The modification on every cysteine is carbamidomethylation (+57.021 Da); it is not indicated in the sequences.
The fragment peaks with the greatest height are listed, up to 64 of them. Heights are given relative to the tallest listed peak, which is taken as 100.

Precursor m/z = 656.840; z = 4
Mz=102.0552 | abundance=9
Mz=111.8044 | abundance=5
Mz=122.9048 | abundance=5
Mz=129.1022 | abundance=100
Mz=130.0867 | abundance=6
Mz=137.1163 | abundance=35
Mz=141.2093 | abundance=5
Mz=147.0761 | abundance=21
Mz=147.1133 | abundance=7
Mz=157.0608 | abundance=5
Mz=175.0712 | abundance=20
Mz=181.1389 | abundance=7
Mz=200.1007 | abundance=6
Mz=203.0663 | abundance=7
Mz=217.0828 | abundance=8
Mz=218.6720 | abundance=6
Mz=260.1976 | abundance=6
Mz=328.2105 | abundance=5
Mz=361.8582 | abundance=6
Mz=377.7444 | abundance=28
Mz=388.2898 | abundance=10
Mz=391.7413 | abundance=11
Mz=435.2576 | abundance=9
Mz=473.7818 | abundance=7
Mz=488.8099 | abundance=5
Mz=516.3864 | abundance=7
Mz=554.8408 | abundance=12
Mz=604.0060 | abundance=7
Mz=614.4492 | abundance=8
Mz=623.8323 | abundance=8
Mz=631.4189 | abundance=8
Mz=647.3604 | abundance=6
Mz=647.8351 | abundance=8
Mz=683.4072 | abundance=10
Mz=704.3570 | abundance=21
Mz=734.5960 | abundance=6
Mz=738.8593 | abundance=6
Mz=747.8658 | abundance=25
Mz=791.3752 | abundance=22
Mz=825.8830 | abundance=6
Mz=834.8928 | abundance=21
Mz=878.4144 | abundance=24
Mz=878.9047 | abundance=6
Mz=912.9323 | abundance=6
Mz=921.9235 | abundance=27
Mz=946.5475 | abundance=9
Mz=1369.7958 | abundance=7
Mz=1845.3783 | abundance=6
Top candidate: PKSKELVSSSSSGSDSDSEVDKKLK
P(correct): 99%
Modifications: none
Chemical formula: C108H186N30O45
Backbone bonds with an ion: 14 of 24
Protein match: Activated RNA polymerase II transcriptional coactivator p15 (SUB1, P53999)
Protein positions: 2-26
Stretches of unproven order: P1-L6, G13-D15, S16-D17, S18-V20
Peak labels:
147.1133: y_1
260.1976: y_2
388.2898: y_3
516.3864: y_4
631.4189: y_5
946.5475: y_8
473.7818: y_8^2+
704.3570: y_13^2+
747.8658: y_14^2+
791.3752: y_15^2+
834.8928: y_16^2+
878.4144: y_17^2+
921.9235: y_18^2+
683.4072: b_6
391.7413: b_7^2+
435.2576: b_8^2+
738.8593: b_15^2+
129.1022: y_1-H2O
130.0867: y_1-NH3
825.8830: y_16-H2O^2+
912.9323: y_18-H2O^2+
147.0761: internal SS-CO
157.0608: internal SS-H2O
175.0712: internal SS
203.0663: internal SD
217.0828: internal SE
102.0552: imm. E

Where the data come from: The sample derives from Homo sapiens. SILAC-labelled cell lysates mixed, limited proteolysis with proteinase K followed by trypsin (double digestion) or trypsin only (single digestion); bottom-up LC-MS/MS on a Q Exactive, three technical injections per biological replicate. Sample details: strain: MCF-7; material: cell lysate; method: SILAC, Q Exactive; silac pair: MCF-7 vs MCF-7 control. Enzyme used for proteolysis: trypsin. Fragmentation by HCD.